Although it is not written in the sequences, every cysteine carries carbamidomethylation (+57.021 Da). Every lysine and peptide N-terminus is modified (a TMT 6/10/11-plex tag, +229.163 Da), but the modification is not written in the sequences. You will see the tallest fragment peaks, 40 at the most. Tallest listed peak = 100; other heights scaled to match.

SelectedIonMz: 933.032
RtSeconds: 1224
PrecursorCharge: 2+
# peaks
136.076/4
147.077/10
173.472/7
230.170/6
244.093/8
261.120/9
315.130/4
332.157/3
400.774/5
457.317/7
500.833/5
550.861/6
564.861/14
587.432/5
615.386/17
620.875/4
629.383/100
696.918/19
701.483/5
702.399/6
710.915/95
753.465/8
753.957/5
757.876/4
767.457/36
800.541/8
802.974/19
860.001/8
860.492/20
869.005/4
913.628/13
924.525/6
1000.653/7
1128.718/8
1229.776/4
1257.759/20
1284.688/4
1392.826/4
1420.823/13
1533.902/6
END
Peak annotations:
y1 +Q: 147.077
y2 +N: 261.120
y3 +A: 332.157
b1 +K: 587.432
b3 +NV: 800.541
b4 +L: 913.628
b5 +S: 1000.653
b6 +Q: 1128.718
b6^2: 564.861
b7 +E: 1257.759
b7^2: 629.383
b8 +Y: 1420.823
b8^2: 710.915
b9 +I: 1533.902
b9^2: 767.457
b10^2 +A: 802.974
b11^2 +N: 860.001
y2-17: 244.093
y3-17: 315.130
b7-17^2: 620.875
b8-17^2: 702.399
a8: 1392.826
precursor-17^2: 924.525
imm. Y: 136.076
cleaved tag: 230.170
Peptide matches:
1. KNVLSQEYIANQ, probability 0.99
Modifications: only the fixed ones
Chemical formula: C77[13C]8H139N19[15N]2O25
Calculated mass: 1864.0460 Da
Bond coverage: 10 of 11
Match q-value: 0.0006
Observed mass: 1864.049 Da

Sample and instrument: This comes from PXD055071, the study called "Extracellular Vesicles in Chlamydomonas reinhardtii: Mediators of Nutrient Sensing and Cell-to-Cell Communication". The biological material was derived from Chlamydomonas reinhardtii. Sample details: material: extracellular vesicles from culture medium. Digestion enzyme: trypsin. For these measurements the instrument was Orbitrap Fusion and fragmentation was done by HCD.